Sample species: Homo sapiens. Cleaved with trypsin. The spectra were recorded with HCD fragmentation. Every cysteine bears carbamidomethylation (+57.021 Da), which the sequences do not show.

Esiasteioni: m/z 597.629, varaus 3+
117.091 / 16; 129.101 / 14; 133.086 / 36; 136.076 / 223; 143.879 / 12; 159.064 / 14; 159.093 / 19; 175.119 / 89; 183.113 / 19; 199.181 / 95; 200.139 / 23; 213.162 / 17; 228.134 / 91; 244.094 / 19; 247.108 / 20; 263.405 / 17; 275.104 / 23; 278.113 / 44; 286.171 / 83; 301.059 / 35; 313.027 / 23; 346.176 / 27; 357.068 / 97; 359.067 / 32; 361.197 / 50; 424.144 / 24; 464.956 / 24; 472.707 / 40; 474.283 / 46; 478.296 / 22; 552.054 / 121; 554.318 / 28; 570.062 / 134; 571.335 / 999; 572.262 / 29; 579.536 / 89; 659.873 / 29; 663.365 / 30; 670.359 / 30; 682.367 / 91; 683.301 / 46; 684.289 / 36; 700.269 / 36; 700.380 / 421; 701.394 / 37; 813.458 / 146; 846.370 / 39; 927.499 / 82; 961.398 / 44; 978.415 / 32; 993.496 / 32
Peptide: INTDGAEYNIEPLWR
ID confidence: 0.99
Modifications: none
Molecular formula: C80H119N21O26
Theoretical neutral mass: 1789.8635 Da
Matched intensity: 69%
Backbone bonds with an ion: 9 of 14
Protein match: Disintegrin and metalloproteinase domain-containing protein 17 (ADAM17, P78536)
Measured neutral mass: 1789.865 Da
Marked peaks:
y(4): 571.335
y(5): 700.380
immonium Y: 136.076
y(6): 813.458
y(5)-H2O: 682.367
b(2): 228.134
y(1): 175.119
y(4)²⁺: 286.171
y(7): 927.499
y(2): 361.197
b(7)-H2O: 683.301
y(3): 474.283
int(YN): 278.113
b(9)-NH3: 961.398
b(8)-H2O: 846.370
b(7)-NH3: 684.289
b(9): 978.415
b(6): 572.262
a(2): 200.139
immonium W: 159.093
int(DGA): 244.094